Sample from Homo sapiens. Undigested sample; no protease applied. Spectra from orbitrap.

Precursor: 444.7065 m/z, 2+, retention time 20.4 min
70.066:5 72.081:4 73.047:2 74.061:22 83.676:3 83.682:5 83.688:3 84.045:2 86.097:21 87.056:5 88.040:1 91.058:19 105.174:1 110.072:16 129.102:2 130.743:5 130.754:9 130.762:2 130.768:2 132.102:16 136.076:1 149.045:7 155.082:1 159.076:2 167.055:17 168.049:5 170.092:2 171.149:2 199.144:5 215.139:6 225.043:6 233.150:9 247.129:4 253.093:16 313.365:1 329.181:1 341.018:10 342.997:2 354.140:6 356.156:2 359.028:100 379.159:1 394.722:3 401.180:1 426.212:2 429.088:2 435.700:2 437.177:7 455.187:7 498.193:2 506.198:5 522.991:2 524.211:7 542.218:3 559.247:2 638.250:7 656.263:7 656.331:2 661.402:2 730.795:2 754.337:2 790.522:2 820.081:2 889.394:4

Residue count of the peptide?
The peptide is 8 residues long.

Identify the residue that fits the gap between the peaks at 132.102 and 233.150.
The step is 101.048; threonine (T) has residue mass 101.048 and matches it.

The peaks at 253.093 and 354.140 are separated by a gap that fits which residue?
Here the gap is 101.047, a match for threonine (T) with its residue mass of 101.048.

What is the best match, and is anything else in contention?
HDTTSNTL
Confidence: 0.99

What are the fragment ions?
74.061 is imm T; 86.097 is imm L/I; 132.102 is y1; 253.093 is b2; 110.072 is imm H; 233.150 is y2; 437.177 is b4-H2O; 638.250 is b6-H2O; 455.187 is b4; 656.263 is b6; 524.211 is b5-H2O; 215.139 is y2-H2O; 354.140 is b3; 87.056 is imm N; 542.218 is b5; 435.700 is parent-H2O 2+; 329.181 is y3-H2O; 88.040 is imm D; 379.159 is b7 2+

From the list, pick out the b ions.
b2, b3, b4, b5, b6 and b7.